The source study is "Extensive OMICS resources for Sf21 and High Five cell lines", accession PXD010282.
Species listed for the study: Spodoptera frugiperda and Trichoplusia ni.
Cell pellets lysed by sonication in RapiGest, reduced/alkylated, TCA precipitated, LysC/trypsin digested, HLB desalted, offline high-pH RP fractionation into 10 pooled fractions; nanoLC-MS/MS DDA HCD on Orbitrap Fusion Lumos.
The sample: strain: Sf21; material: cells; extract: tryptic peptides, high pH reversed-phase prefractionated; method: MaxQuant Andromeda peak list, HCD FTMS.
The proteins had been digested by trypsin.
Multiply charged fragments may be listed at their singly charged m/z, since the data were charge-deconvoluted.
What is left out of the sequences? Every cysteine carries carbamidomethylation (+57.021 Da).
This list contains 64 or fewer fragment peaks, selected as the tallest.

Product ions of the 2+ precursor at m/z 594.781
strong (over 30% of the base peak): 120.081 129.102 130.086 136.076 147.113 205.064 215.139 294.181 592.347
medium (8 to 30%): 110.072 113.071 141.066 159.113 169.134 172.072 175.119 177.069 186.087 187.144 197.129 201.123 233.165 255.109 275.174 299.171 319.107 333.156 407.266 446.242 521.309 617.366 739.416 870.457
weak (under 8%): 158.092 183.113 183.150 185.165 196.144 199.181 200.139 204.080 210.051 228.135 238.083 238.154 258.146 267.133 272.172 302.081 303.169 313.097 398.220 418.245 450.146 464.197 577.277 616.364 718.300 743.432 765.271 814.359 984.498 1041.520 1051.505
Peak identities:
imm(F)	120.081
y_1-H2O	129.102
y_1-NH3	130.086
b_2-CH4SO	141.066
y_1	147.113
AN-CO internal	158.092
GN internal	172.072
a_2	177.069
AN internal	186.087
NL-CO internal	200.139
b_2	205.064
NL internal	228.135
b_3-CH4SO	255.109
y_2	294.181
ANL internal	299.171
b_3-NH3	302.081
b_3	319.107
FAN internal	333.156
y_3	407.266
FANL internal	446.242
b_4	450.146
NMFA internal	464.197
y_4	521.309
y_5	592.347
b_7-CH4SO	718.300
y_6	739.416
b_7-NH3	765.271
y_7	870.457
y_8	984.498
y_9	1041.520
Sequences that fit:
#1 M[+15.9949]GNMFANLFK | 0.99
PTMs: oxidation on M1; Elemental formula: C53H81N13O14S2; Theoretical neutral mass: 1187.5467 Da; Bond coverage: 9 of 9; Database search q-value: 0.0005; Species: Spodoptera frugiperda; Measured neutral mass: 1187.547 Da; Order taken from the database: none